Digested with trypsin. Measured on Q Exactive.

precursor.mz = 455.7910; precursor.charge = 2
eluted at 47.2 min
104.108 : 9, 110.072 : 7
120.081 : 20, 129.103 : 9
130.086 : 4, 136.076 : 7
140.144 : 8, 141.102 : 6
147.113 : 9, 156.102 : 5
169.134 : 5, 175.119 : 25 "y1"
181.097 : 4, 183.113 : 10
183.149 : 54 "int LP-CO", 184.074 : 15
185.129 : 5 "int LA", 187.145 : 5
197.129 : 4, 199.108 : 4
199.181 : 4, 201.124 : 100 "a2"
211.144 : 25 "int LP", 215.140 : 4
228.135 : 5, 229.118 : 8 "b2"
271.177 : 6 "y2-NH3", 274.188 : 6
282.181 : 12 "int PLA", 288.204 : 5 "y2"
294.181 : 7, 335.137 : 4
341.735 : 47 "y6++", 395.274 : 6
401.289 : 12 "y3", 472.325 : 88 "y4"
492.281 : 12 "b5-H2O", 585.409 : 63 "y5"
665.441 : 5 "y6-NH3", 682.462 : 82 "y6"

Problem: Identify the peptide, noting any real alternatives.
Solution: DLPLALLR
Chance of being right: 99%

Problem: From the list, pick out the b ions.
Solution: b2.

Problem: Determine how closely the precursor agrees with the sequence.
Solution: Using the theoretical m/z of 455.7897, one obtains an error of +3.0 ppm.

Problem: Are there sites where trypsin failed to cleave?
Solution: No, none.